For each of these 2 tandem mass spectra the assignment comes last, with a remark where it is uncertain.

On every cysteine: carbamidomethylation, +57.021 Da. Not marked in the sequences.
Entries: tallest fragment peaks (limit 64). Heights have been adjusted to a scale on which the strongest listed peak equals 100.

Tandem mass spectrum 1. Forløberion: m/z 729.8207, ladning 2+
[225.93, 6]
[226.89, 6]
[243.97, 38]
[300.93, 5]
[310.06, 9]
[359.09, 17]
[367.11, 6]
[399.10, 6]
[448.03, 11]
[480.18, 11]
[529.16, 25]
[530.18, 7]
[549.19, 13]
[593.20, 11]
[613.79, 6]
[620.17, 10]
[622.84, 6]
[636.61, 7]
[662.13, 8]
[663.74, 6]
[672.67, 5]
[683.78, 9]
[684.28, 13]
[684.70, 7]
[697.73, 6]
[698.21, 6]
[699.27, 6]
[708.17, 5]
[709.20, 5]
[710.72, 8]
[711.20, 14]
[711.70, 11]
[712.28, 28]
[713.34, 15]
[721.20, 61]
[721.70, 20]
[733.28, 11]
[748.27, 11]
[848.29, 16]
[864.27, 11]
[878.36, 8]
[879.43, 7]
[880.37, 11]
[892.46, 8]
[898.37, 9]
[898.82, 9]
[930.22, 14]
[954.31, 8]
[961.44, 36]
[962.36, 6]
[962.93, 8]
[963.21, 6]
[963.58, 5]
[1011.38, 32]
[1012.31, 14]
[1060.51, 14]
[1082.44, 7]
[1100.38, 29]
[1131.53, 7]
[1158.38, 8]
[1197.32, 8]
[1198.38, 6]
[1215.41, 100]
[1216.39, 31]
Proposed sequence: DQGFMM(+15.99)GFGIDPK 80%; else DQGFM(+15.99)MGFGIDPK 20%
These differ only in where the modification sits.
Peak assignments under the best match: 225.93 (b2-H2O) | 226.89 (b2-NH3) | 243.97 (b2 or y2) | 300.93 (b3) | 359.09 (y3) | 367.11 (y7++) | 448.03 (b4) | 529.16 (y5) | 530.18 (y5 iso1) | 698.21 (a6) | 708.17 (b6-H2O) | 709.20 (b6-NH3) | 733.28 (y7) | 880.37 (y8) | 930.22 (b8) | 1011.38 (y9) | 1012.31 (y9 iso1) | 1082.44 (b10-H2O) | 1100.38 (b10) | 1158.38 (y10) | 1197.32 (b11-H2O) | 1215.41 (y11) | 1216.39 (y11 iso1)

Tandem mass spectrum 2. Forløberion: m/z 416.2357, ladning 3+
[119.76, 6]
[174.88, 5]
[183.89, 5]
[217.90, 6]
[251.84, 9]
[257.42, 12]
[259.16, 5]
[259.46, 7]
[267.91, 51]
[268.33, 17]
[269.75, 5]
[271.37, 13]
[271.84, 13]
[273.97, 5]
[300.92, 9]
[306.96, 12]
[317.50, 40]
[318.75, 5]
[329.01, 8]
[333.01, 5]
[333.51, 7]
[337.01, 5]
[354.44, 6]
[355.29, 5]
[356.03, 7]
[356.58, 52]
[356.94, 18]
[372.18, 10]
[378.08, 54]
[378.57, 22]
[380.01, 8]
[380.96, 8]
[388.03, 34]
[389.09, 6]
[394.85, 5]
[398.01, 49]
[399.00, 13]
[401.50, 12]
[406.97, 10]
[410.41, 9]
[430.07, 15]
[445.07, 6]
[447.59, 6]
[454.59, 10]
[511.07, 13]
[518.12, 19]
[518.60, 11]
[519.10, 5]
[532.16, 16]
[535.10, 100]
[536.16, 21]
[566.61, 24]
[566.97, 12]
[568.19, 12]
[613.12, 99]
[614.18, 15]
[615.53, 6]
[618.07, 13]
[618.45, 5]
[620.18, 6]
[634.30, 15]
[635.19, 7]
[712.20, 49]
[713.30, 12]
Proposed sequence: LDLVTAVM(+15.99)RGR 60%; else another sequence or form 40%
Peak assignments: 174.88 (y1) | 267.91 (y4++) | 306.96 (b6++) | 317.50 (y5++) | 356.58 (b7++) | 388.03 (y3) | 389.09 (y3 iso1) | 410.41 (parent-H2O+++) | 430.07 (b8++) | 518.12 (y4-NH3) | 535.10 (y4) | 536.16 (y4 iso1) | 613.12 (b6) | 614.18 (b6 iso1) | 634.30 (y5) | 635.19 (y5 iso1) | 712.20 (b7) | 713.30 (b7 iso1)

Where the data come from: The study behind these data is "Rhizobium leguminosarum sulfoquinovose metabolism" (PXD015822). In terms of species, the sample is from Rhizobium cf. leguminosarum. The sample: material: whole cell lysate; treatment: sulfoquinovose. The digest was prepared with trypsin. Instrument: LTQ Orbitrap Elite; fragmentation: CID. Fragment masses are of low resolution, good to about 0.5 m/z.